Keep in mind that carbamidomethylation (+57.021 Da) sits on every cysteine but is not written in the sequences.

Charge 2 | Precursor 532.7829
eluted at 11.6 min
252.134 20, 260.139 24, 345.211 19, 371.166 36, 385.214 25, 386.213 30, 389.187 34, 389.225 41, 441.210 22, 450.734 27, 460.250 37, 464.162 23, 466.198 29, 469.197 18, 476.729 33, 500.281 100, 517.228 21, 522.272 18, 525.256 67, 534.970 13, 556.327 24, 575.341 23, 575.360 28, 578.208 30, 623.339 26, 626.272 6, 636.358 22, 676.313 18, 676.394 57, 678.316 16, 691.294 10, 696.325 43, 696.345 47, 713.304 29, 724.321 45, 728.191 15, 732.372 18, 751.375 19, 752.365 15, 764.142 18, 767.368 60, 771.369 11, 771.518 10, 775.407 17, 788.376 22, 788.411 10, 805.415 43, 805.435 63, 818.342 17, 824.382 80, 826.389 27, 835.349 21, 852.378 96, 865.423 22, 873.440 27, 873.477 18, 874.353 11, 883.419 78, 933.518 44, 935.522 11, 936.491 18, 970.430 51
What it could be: {"MKETVTVEK": 0.90}
Chemical formula: C45H81N11O16S; Theoretical neutral mass: 1063.5583 Da; Cleavages seen: 4 of 8; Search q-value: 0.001; Protein: Uncharacterized protein (Fjoh_0079, A5FNU9); Location: 1-9; Species: Flavobacterium johnsoniae; Precursor neutral mass: 1063.551 Da
Ion assignments:
252.134 20 "?", 260.139 24 "b2+", 345.211 19 "?", 371.166 36 "?", 385.214 25 "?", 386.213 30 "b7-H2O++", 389.187 34 "b3+", 389.225 41 "?", 441.210 22 "?", 450.734 27 "b8-H2O++", 460.250 37 "?", 464.162 23 "?", 466.198 29 "?", 469.197 18 "?", 476.729 33 "?", 500.281 100 "?", 517.228 21 "?", 522.272 18 "?", 525.256 67 "?", 534.970 13 "?", 556.327 24 "?", 575.341 23 "y5+", 575.360 28 "?", 578.208 30 "?", 623.339 26 "?", 626.272 6 "?", 636.358 22 "?", 676.313 18 "?", 676.394 57 "y6+", 678.316 16 "?", 691.294 10 "?", 696.325 43 "?", 696.345 47 "?", 713.304 29 "?", 724.321 45 "?", 728.191 15 "?", 732.372 18 "?", 751.375 19 "?", 752.365 15 "?", 764.142 18 "?", 767.368 60 "?", 771.369 11 "?", 771.518 10 "?", 775.407 17 "?", 788.376 22 "?", 788.411 10 "y7-NH3+", 805.415 43 "?", 805.435 63 "y7+", 818.342 17 "?", 824.382 80 "?", 826.389 27 "?", 835.349 21 "?", 852.378 96 "?", 865.423 22 "?", 873.440 27 "?", 873.477 18 "?", 874.353 11 "?", 883.419 78 "?", 933.518 44 "y8+", 935.522 11 "?", 936.491 18 "?", 970.430 51 "?"

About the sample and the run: Sample species: Flavobacterium johnsoniae. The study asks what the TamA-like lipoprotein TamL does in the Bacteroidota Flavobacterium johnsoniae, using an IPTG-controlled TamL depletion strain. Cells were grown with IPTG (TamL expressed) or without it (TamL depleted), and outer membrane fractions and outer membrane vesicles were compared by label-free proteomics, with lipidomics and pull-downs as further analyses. Recorded for this sample: medium: CYE medium. Proteins were proteolysed with trypsin. Instrument of acquisition: timsTOF Pro.